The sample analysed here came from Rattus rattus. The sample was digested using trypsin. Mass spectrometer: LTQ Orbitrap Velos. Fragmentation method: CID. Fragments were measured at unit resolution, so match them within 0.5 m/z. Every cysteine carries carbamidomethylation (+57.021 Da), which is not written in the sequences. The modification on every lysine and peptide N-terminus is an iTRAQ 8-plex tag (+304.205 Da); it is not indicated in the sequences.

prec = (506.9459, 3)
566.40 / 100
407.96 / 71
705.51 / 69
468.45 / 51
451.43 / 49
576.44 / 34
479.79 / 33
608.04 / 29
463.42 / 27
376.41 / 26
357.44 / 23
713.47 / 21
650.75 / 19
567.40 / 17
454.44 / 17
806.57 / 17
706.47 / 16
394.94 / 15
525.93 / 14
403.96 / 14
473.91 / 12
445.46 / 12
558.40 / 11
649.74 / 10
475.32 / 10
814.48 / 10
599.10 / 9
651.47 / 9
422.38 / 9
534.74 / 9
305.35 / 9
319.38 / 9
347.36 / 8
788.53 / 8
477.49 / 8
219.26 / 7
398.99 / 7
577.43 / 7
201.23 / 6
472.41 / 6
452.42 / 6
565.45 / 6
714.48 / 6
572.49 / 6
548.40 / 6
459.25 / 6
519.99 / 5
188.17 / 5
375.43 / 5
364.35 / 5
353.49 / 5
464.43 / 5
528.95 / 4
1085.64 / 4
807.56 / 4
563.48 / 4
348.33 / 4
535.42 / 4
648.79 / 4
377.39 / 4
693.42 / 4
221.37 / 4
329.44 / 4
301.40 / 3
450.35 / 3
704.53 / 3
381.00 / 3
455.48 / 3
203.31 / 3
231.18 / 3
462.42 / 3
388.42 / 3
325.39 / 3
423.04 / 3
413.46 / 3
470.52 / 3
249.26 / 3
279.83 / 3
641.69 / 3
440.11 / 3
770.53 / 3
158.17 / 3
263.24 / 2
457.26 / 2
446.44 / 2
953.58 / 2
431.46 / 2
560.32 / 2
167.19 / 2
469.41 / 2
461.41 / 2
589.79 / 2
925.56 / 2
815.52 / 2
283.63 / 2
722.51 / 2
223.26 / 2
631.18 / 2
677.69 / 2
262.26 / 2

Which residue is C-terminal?
Lysine, K.

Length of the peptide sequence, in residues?
Its length is 8 residues.

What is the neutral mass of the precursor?
1517.816 Da, from (m/z − 1.00728) × 3.

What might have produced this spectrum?
#1 ASLETM[Oxidation]DK (very high)

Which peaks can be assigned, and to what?
566.40,y2
407.96,y4++
705.51,b4
468.45,b6-H2O++
451.43,y1
576.44,b3
463.42,b2
376.41,b1
357.44,y3++
713.47,y3
567.40,y2 iso1
806.57,b5
706.47,b4 iso1
394.94,b5-H2O++
525.93,b7-H2O++
403.96,b5++
445.46,b2-H2O
558.40,b3-H2O
814.48,y4
534.74,b7++
788.53,b5-H2O
577.43,b3 iso1
472.41,y5++
452.42,y1 iso1
714.48,y3 iso1
572.49,y7++
464.43,b2 iso1
528.95,y6++
807.56,b5 iso1
377.39,b1 iso1
446.44,b2-H2O iso1
953.58,b6
815.52,y4 iso1

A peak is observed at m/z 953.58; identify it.
m/z 953.58, ion b6, the first 6 residues (ASLETM), charge 1+.

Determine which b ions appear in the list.
b1, b2, b3, b4, b5, b6 and b7.

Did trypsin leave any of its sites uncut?
The peptide contains none.

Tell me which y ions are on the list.
y1, y2, y3, y4, y5, y6 and y7.